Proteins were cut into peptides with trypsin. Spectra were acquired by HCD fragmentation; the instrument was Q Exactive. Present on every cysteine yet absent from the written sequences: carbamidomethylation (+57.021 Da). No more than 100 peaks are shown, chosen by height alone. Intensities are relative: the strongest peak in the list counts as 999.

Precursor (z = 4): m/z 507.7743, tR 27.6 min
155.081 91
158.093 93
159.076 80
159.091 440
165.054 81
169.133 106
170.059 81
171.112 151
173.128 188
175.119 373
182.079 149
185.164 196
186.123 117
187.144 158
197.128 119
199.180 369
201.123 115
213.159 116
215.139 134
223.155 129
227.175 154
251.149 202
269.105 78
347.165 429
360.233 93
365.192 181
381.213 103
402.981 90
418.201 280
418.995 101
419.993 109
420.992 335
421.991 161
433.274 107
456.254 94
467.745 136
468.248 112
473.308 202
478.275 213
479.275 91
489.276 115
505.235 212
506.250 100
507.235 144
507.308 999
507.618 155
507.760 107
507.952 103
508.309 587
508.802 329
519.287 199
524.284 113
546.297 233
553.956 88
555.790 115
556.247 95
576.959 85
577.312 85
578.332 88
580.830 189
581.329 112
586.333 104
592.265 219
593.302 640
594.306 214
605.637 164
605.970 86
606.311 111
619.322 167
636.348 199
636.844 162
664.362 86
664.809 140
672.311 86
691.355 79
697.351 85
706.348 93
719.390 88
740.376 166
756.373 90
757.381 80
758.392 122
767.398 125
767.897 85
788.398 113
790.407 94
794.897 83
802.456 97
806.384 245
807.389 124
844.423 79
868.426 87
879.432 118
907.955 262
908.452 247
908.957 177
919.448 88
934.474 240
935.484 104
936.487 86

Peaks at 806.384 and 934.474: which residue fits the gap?
It works out to 128.090, which fits lysine (K) (residue mass 128.095).

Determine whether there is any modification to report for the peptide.
No reportable modification.

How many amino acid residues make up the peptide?
Its length is 17 residues.

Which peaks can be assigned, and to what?
593.302 → b(5)
806.384 → y(7)
934.474 → y(8)
594.306 → b(5) iso1
478.275 → b(4)
251.149 → b(2)
636.348 → y(11)-NH3(2+)
580.830 → y(10)(2+)
365.192 → b(3)
740.376 → b(6)
636.844 → y(11)-NH3(2+) iso1
467.745 → y(8)(2+)
223.155 → a(2)
767.398 → y(13)-NH3(2+)
807.389 → y(7) iso1
524.284 → y(9)(2+)
581.329 → y(10)(2+) iso1
468.248 → y(8)(2+) iso1
433.274 → y(4)
935.484 → y(8) iso1
479.275 → b(4) iso1
868.426 → b(7)
936.487 → y(8) iso2
767.897 → y(13)-NH3(2+) iso1
691.355 → y(6)

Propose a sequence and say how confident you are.
HLNLDFQLIKDEETGKK, very strong

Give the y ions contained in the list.
y4, y6, y7, y8, y9 and y10.